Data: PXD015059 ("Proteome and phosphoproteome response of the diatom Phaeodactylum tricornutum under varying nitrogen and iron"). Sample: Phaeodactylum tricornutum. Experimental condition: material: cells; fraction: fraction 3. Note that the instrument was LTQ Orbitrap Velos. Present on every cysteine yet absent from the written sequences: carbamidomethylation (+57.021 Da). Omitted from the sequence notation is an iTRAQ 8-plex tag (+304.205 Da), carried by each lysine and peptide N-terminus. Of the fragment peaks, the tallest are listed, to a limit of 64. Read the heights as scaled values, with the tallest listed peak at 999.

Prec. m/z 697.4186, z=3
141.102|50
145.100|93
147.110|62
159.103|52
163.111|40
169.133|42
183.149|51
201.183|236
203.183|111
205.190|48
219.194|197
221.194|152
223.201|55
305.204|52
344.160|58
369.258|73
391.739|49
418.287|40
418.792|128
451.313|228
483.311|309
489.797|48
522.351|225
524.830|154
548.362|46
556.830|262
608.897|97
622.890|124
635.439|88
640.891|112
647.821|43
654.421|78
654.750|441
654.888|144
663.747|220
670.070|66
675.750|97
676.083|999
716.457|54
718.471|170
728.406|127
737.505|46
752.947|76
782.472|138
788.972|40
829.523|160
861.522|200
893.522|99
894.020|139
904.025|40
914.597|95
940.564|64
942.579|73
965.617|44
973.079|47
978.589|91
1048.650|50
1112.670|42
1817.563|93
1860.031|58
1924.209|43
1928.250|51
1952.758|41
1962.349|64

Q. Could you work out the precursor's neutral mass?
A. In daltons, 2089.234, from (m/z − 1.00728) × 3.

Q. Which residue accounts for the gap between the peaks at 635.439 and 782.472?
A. The separation is 147.033, consistent with methionine (M) with oxidation at residue mass 147.035.

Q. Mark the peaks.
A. 451.313: y1 +K; 522.351: y2 +A; 635.439: y3 +I; 782.472: y4 +M[Oxidation]; 391.739: y4²⁺; 978.589: y6 +PV; 489.797: y6²⁺; 737.505: b1 +K; 369.258: b1²⁺; 418.792: b2²⁺ +V; 965.617: b3 +E; 483.311: b3²⁺; 556.830: b4²⁺ +M[Oxidation]; 654.888: b6²⁺ +PV; 728.406: b7²⁺ +M[Oxidation]; 718.471: y4-CH4SO; 914.597: y6-CH4SO; 1048.650: b4-CH4SO; 676.083: p-CH4SO³⁺; 344.160: int. M[Oxidation]PV

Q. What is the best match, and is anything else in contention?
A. KVEM[Oxidation]PVM[Oxidation]IAK (prob. 0.99)

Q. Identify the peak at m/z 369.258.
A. m/z 369.258 is due to b1²⁺, that is, the first residue (K), charge 2+.

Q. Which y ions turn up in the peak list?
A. y1, y2, y3, y4 and y6.

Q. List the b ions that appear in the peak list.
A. b1, b2, b3, b4, b6 and b7.

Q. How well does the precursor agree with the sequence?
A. The m/z calculates to 697.4209, so the error is -3.2 ppm.